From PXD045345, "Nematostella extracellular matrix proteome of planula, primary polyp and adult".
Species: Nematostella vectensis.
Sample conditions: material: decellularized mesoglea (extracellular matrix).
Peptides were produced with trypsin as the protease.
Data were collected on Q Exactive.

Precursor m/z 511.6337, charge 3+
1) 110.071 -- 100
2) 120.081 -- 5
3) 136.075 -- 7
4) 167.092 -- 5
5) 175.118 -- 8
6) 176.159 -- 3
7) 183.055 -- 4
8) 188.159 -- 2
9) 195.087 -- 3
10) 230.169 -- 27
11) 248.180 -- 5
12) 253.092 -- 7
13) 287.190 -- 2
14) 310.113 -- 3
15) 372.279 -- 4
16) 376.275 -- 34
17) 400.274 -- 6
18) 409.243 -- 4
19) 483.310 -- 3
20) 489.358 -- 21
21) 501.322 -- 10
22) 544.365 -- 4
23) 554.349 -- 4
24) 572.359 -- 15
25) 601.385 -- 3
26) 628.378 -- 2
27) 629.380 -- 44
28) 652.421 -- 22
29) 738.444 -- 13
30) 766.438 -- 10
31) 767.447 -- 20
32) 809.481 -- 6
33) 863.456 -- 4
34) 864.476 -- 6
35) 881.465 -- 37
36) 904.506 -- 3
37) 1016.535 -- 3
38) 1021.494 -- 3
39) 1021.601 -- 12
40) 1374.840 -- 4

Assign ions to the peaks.
- immonium H, 110.07
- immonium Y, 136.08
- internal GH-CO, 167.09
- internal GH, 195.09
- cleaved tag, 230.17
- internal HD, 253.09
- b1, 287.19
- internal GHD, 310.11
- a2, 372.28
- y1, 376.28
- b2, 400.27
- b3-H2O, 483.31
- y2, 489.36
- b3, 501.32
- a4, 544.37
- b4-H2O, 554.35
- b4, 572.36
- a5, 601.39
- b5, 629.38
- y3, 652.42
- a6, 738.44
- b6, 766.44
- y4, 767.45
- b7-H2O, 863.46
- b7, 881.47
- y5, 904.51

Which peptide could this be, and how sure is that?
[TMT6plex]-GITAGHDYLK[TMT6plex]
Match confidence: very high, 99%